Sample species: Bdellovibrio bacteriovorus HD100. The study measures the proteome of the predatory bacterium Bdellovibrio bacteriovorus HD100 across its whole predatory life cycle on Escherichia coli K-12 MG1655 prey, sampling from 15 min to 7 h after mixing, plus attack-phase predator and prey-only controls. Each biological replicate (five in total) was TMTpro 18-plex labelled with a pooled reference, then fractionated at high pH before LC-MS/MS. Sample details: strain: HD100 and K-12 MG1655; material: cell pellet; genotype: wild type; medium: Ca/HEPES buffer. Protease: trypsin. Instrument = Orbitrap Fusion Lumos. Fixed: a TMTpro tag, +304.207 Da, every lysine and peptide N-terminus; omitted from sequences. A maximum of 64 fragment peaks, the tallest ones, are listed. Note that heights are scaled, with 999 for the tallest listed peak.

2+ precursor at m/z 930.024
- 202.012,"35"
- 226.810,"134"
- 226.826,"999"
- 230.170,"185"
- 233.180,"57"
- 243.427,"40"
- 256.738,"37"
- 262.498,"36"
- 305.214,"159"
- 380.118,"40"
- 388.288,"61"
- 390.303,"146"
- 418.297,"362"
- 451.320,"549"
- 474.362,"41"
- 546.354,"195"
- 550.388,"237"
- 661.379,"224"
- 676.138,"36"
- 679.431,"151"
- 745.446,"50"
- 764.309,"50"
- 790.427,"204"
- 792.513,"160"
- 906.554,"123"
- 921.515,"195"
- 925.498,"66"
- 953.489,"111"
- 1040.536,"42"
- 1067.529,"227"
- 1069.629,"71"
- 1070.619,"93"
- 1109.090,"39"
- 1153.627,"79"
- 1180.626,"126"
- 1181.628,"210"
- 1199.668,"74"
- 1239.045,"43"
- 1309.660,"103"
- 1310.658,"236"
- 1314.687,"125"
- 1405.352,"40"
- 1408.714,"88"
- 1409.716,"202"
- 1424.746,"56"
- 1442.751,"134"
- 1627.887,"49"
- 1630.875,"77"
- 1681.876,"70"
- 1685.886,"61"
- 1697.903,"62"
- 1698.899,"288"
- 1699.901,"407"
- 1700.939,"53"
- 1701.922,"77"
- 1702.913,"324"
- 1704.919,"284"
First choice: LQDEYNLEVK, almost certain, 99%
Modified residues: only the fixed ones; Share of listed intensity explained: 44%; Precursor neutral mass: 1858.033 Da
Labelled peaks: 305.214 = tag ion | 390.303 = a1 | 418.297 = b1 | 451.320 = y1 | 546.354 = b2 | 550.388 = y2 | 661.379 = b3 | 679.431 = y3 | 790.427 = b4 | 792.513 = y4 | 906.554 = y5 | 921.515 = prec-NH3(2+) | 925.498 = a5 | 953.489 = b5 | 1067.529 = b6 | 1069.629 = y6 | 1180.626 = b7 | 1181.628 = y7-NH3 | 1309.660 = b8 | 1408.714 = b9